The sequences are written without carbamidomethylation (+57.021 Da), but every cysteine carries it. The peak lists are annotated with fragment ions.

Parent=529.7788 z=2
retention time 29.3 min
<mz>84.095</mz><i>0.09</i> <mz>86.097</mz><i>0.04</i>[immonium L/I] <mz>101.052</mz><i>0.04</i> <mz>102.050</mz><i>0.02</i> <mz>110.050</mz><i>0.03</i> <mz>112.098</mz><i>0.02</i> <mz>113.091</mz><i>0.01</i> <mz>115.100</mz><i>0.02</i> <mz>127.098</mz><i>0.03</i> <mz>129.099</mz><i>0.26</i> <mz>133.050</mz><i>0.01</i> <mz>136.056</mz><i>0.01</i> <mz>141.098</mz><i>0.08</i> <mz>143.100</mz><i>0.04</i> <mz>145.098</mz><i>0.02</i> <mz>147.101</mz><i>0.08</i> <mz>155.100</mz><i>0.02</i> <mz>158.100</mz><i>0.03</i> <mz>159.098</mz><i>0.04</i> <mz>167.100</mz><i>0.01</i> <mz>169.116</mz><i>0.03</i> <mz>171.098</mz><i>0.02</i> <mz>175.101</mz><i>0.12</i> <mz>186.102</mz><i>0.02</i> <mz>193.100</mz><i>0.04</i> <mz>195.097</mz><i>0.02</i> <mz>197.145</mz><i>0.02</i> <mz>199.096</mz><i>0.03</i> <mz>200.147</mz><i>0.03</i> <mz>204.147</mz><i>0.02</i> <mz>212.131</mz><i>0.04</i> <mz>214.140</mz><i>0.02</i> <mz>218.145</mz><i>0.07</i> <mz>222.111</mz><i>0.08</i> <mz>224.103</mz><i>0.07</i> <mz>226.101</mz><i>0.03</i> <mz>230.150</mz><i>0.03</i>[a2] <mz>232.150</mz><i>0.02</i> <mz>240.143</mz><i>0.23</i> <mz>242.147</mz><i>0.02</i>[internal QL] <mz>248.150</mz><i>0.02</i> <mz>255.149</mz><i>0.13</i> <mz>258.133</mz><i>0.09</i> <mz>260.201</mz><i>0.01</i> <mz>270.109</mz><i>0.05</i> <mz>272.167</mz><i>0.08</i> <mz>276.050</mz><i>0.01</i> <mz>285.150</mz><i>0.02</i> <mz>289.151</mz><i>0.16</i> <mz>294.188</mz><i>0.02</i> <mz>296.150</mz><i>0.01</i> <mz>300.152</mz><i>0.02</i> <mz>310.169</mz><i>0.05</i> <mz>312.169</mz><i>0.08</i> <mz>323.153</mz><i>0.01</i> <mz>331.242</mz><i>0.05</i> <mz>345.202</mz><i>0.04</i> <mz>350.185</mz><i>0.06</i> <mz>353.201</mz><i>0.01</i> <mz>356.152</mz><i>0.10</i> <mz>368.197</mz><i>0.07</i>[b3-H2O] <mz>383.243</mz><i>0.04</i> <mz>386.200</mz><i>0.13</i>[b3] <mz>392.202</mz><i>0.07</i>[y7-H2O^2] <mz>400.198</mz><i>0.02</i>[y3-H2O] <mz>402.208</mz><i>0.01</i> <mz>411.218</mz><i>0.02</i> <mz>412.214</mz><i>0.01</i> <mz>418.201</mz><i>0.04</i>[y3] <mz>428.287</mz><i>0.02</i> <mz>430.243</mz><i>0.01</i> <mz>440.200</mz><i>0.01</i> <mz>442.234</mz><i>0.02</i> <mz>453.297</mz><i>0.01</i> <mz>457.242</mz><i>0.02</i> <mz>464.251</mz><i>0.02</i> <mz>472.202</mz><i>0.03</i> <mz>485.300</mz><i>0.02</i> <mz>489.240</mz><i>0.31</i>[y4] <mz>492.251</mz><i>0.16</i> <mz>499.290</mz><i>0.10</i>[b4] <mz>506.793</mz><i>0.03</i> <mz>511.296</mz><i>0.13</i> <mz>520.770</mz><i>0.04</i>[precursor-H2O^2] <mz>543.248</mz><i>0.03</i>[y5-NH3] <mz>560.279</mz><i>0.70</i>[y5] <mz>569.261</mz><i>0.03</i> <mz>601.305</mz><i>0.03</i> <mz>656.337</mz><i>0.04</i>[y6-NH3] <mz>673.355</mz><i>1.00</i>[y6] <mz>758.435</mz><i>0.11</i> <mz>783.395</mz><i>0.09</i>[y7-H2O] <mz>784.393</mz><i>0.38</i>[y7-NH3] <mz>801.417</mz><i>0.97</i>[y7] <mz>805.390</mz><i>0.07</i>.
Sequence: EKQLAAENR
Chance of being right: 0.99
Modified residues: none
Molecular formula: C43H75N15O16
Monoisotopic mass: 1057.5516 Da
Error: -8.1 ppm
Matched intensity: 53%
Cleavages seen: 5 of 8
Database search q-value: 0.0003
Protein: Myosin-9 (MYH9, P35579)
Position in protein: 859-867

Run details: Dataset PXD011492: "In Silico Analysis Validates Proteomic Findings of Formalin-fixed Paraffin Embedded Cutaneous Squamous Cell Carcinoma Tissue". Organism of origin: Homo sapiens. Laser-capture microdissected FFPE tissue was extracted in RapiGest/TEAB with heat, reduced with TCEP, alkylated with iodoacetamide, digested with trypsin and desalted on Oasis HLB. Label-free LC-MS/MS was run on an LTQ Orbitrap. The sample: material: skin tissue, formalin-fixed paraffin-embedded, laser-capture microdissected; clinical group: cutaneous squamous cell carcinoma tumor. Digestion was done with trypsin. Tandem mass spectra were obtained on LTQ Orbitrap.